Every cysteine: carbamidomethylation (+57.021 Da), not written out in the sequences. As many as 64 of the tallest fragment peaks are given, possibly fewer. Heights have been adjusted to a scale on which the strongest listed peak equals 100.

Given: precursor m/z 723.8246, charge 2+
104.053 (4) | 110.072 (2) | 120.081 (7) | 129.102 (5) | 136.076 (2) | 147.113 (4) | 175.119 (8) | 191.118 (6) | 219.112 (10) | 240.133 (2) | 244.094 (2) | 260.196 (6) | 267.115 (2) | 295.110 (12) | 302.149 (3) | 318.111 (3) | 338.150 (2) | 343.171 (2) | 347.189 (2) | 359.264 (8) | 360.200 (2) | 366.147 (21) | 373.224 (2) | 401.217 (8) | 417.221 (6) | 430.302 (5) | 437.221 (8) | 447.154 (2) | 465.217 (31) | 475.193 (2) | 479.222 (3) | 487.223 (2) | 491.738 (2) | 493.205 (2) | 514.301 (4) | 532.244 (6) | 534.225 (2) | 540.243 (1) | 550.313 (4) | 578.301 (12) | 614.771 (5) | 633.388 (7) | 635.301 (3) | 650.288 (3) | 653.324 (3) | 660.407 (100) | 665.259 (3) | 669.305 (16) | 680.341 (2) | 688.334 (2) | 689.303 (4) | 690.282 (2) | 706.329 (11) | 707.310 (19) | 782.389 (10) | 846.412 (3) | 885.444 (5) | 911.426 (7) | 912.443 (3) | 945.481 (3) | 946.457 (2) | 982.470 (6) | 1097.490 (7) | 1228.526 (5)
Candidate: FAMDAEIHDGNAR 99%
Modifications: none
Elemental formula: C60H91N19O21S
Calculated mass: 1445.6358 Da
Annotated peaks: 104.053 = imm M; 110.072 = imm H; 120.081 = imm F; 175.119 = y1+; 191.118 = a2+; 219.112 = b2+; 318.111 = int AMD; 343.171 = y3-NH3+; 360.200 = y3+; 417.221 = y4+; 447.154 = int MDAE; 491.738 = y9++; 532.244 = y5+; 540.243 = y10-H2O++; 614.771 = y11++; 650.288 = y12++; 665.259 = b6+; 669.305 = y6+; 782.389 = y7+; 911.426 = y8+; 982.470 = y9+; 1097.490 = y10+; 1228.526 = y11+

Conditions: For digestion, trypsin was used. Mass spectrometer Orbitrap Exploris 480, fragmentation HCD.